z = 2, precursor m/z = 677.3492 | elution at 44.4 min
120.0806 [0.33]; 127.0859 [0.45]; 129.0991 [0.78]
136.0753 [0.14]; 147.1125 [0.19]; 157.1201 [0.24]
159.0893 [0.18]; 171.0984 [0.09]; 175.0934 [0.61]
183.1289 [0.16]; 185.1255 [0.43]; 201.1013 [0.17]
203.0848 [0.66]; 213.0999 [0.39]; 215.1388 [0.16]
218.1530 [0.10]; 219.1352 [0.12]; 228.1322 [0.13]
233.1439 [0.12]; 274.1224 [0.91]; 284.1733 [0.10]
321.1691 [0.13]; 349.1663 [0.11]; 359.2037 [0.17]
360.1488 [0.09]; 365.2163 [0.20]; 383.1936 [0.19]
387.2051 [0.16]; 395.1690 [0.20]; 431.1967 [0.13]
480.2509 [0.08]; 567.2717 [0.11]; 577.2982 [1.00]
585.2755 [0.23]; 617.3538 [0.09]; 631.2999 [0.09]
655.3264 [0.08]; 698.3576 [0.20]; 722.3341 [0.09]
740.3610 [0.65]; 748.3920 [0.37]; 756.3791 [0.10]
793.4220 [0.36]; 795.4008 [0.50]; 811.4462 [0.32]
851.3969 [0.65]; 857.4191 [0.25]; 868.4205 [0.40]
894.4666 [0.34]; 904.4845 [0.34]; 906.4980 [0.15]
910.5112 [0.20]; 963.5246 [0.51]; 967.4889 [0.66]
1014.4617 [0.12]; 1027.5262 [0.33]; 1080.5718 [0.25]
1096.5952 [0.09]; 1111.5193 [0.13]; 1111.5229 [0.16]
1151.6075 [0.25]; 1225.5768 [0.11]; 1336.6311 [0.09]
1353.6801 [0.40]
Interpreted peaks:
  147.1125 y(1)
  218.1530 y(2)
  365.2163 y(3)
  577.2982 y(5)
  740.3610 y(6)
  868.4205 y(7)
  967.4889 y(8)
  1080.5718 y(9)
  1151.6075 y(10)
  203.0848 b(2)
  274.1224 b(3)
  387.2051 b(4)
  851.3969 y(7)-17
  857.4191 b(8)-17
  1353.6801 precursor
  228.1322 int(VQ)
  120.0806 imm F
  136.0753 imm Y
Best hit: AMALVQYPDFAK
Match probability: 99%
Lower-ranked matches: none in contention
Modifications: none
Share of listed intensity explained: 42%
Bonds covered: 9 of 11
Neutral mass: 1352.684 Da
Residues whose order the peaks leave open: A1-M2, P8-D9

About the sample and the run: Proteolysis was carried out with trypsin.